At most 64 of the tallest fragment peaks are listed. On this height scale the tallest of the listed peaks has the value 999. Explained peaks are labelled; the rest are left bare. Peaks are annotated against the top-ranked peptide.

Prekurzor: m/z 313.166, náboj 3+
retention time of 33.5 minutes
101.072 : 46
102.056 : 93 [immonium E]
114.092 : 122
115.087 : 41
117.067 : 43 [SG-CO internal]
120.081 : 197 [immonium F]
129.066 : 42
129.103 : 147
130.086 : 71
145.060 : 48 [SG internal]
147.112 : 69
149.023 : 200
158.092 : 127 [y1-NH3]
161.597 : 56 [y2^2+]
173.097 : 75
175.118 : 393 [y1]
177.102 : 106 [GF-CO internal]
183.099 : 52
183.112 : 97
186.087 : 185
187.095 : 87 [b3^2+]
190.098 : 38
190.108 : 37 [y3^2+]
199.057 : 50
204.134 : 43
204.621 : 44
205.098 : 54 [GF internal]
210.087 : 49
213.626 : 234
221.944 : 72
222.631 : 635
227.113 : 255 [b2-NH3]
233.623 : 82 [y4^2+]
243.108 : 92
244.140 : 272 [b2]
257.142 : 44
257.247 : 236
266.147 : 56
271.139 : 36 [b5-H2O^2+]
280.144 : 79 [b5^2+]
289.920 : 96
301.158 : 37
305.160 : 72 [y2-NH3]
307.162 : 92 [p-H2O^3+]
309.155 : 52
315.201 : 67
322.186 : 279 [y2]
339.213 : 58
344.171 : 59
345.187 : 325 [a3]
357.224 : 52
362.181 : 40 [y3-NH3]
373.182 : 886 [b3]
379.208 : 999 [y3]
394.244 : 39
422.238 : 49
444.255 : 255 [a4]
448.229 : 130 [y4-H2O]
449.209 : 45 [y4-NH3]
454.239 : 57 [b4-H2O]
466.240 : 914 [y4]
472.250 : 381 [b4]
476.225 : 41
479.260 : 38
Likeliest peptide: SREVSGFR (confidence 99%)
Modifications: none
Matched intensity: 66%
Protein: Msx2-interacting protein (SPEN, Q96T58)
Organism: Homo sapiens
Residues the ladder does not order: S1-R2

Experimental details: The sample was taken from Homo sapiens. Experimental condition: strain: K562; material: nuclei; treatment: UV crosslinking; dose: 0.4 J/cm2 UVC; extract: serial poly(A) RNA interactome capture; method: nanoLC-MS/MS Q Exactive Plus, data-dependent; fraction: strong anion exchange pH 11. Proteolytic enzyme: trypsin. Acquired with HCD fragmentation.